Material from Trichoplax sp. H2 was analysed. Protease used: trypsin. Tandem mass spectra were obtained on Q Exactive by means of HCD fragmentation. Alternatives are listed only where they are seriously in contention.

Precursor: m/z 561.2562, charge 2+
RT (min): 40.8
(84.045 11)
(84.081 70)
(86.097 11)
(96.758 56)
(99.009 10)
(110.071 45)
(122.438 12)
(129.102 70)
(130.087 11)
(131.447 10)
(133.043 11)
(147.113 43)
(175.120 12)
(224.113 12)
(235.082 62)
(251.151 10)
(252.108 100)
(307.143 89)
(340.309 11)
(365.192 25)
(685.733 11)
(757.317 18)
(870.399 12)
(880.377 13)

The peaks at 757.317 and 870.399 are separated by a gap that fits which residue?
Subtraction gives 113.082, which matches the residue mass of leucine or isoleucine (L/I) (113.084).

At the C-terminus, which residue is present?
Lysine [K].

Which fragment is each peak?
252.108 = b_2, 307.143 = y_2, 84.081 = Imm-K-17, 129.102 = y_1-18, 235.082 = b_2-17, 110.071 = Imm-H, 147.113 = y_1, 365.192 = b_3, 757.317 = y_6, 224.113 = a_2, 870.399 = y_7, 86.097 = Imm-L/I, 84.045 = Imm-E-18, 130.087 = y_1-17, 133.043 = Imm-C(cam), 251.151 = internal HL

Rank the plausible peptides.
NHLGTYEC(cam)K [very high, 99%]

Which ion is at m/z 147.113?
The ion y_1 accounts for m/z 147.113: the last residue (K), charge 1+.